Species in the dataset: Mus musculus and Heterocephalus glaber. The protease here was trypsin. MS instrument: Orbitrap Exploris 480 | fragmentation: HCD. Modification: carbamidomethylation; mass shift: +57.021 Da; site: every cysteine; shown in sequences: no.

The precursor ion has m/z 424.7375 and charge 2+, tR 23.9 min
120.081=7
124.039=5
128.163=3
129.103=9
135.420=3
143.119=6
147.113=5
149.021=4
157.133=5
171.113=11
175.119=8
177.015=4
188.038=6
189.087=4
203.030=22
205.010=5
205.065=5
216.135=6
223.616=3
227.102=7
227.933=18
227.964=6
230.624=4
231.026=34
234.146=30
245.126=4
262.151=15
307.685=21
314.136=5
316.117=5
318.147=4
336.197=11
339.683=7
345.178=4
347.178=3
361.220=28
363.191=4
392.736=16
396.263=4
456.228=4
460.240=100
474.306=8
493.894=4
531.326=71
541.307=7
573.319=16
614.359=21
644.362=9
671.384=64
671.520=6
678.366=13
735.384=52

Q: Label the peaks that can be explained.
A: [(175.12, "y1 +R"), (262.15, "y2 +S"), (361.22, "y3 +V"), (474.31, "y4 +L"), (531.33, "y5 +G"), (678.37, "y6 +M[Oxidation]"), (339.68, "y6++"), (735.38, "y7 +G"), (171.11, "b2 +LG"), (318.15, "b3 +M[Oxidation]"), (245.13, "y2-NH3"), (614.36, "y6-CH4SO"), (307.69, "y6-CH4SO++"), (671.38, "y7-CH4SO"), (143.12, "a2"), (392.74, "prec-CH4SO++")]

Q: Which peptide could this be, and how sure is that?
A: LGM[Oxidation]GLVSR [confident]

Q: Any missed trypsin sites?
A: No site was missed.